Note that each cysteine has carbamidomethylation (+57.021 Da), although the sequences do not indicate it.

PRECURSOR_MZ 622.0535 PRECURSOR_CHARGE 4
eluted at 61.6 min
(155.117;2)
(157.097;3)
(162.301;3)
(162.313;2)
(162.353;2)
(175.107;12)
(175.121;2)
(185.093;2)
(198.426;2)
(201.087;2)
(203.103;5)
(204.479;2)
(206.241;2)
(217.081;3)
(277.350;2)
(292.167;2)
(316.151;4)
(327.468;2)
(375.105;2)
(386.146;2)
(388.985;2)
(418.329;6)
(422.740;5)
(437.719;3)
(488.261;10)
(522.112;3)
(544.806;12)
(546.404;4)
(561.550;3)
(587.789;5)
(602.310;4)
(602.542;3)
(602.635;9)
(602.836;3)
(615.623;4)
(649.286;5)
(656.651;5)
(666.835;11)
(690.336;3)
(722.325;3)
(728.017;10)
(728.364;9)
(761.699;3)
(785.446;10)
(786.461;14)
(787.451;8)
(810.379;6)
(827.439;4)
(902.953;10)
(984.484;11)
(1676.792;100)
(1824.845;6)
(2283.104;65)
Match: TTTDVYKGSAEEDLMASQGGLRR
Assignment confidence: near certain
Other contenders: -
Calculated monoisotopic mass: 2484.1915 Da
Error: -2.6 ppm
Explained intensity: 69%
Neutral mass: 2484.185 Da
Order not fixed by the main ion series: D4-V5, S9-E11, A16-R22
Fragment matches: 175.121 is y1 | 422.740 is y8++ | 488.261 is y9++ | 544.806 is y10++ | 602.310 is y11++ | 666.835 is y12++ | 810.379 is y15++ | 1676.792 is y16 | 902.953 is y17++ | 984.484 is y18++ | 656.651 is y18+++ | 728.017 is y20+++ | 2283.104 is y21 | 761.699 is y21+++ | 203.103 is b2 | 827.439 is y8-NH3 | 185.093 is b2-H2O | 175.107 is a2 | 201.087 is internal AE | 217.081 is internal TD | 292.167 is internal YK | 316.151 is internal TDV

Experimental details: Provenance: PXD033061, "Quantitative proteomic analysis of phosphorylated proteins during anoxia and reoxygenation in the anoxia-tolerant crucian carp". Taxonomy: Carassius carassius. Sample details: material: brain; extract: phosphopeptides (TiO2 enrichment). For digestion, trypsin was used. The data come from Q Exactive.